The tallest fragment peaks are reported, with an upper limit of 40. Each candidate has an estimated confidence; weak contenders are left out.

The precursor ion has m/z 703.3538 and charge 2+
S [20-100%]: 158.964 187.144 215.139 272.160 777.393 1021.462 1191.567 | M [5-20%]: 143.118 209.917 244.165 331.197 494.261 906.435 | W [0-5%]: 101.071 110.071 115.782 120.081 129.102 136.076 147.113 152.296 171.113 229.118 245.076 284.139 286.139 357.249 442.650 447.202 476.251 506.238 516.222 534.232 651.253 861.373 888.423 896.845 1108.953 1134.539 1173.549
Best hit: TLGLDEPWYSPK
ID confidence: confident
Modified residues: none; Precursor error: +0.4 ppm; Backbone bonds with an ion: 9 of 11; Organism: Nitrososphaera viennensis; Stretches of unproven order: T1-L2, P7-W8
Fragment annotation:
187.144: a2
1191.567: y10
777.393: y6
1021.462: y8
215.139: b2
272.160: b3
331.197: y3
906.435: y7
244.165: y2
143.118: int(LG-CO)
494.261: y4
147.113: y1
286.139: int(GLD)
1134.539: y9
171.113: int(LG)
888.423: y7-H2O
447.202: int(PWY)
136.076: Imm-Y
129.102: y1-H2O
476.251: y4-H2O
1173.549: y10-H2O
229.118: int(LD)
284.139: int(PW)
245.076: int(DE)
534.232: int(PWYS)

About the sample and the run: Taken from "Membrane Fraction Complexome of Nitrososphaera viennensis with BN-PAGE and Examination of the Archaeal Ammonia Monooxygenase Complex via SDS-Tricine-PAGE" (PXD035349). Source species: Nitrososphaera viennensis EN76. Sample conditions: strain: EN76; material: membrane fraction; medium: freshwater medium with ammonium chloride and pyruvate; setting: continuous bioreactor culture; extract: n-dodecyl-beta-D-maltoside solubilised membrane proteins, gel bands. Digestion was done with trypsin. Data were collected on Q Exactive HF. Multiply charged fragments may be listed at their singly charged m/z, since the data were charge-deconvoluted.